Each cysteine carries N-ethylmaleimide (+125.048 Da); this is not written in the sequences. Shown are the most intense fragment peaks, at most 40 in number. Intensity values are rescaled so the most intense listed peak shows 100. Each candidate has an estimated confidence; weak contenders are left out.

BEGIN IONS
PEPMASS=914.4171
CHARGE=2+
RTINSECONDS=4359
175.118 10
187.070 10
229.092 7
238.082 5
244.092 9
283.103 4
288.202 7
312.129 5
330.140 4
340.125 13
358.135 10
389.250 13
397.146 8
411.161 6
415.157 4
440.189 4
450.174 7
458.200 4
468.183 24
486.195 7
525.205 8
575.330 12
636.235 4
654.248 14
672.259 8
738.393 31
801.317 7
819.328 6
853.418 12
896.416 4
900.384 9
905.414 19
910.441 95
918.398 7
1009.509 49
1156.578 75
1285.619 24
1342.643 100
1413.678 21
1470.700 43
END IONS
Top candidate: GGGGEGAGEFVGDYWTLR - 0.99
Elemental formula: C81H114N22O27; Monoisotopic mass: 1826.8224 Da; Precursor mass error: -1.5 ppm; Explained intensity: 95%; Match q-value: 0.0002; Measured neutral mass: 1826.820 Da; Order not fixed by the main ion series: none
Ions assigned:
- y11, 1342.643
- y7, 910.441
- y9, 1156.578
- y8, 1009.509
- y13, 1470.700
- y5, 738.393
- y10, 1285.619
- b7-18, 468.183
- y12, 1413.678
- precursor-18^2, 905.414
- b9-18, 654.248
- y3, 389.250
- b5-18, 340.125
- y4, 575.330
- y6, 853.418
- y1, 175.118
- b5, 358.135
- int. GE, 187.070
- int. GGE, 244.092
- b11-18, 900.384
- b8-18, 525.205
- b6-18, 397.146
- b9, 672.259
- b10-18, 801.317
- b7, 486.195
- b11, 918.398
- b4, 229.092
- y2, 288.202
- b10, 819.328
- b6, 415.157
- a7, 458.200
- a5, 330.140

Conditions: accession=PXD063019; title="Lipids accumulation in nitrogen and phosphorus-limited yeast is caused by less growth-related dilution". The study's record names Yarrowia lipolytica and Rhodotorula toruloides. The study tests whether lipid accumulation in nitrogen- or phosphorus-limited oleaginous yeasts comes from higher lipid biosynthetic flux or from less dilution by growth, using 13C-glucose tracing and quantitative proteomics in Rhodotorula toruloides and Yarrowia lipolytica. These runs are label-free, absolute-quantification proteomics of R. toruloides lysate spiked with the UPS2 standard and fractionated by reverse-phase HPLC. Experimental condition: strain: IFO0880; material: cells; method: label-free data-dependent acquisition, Orbitrap Fusion Lumos. The digestion used trypsin. Fragmentation was carried out by HCD.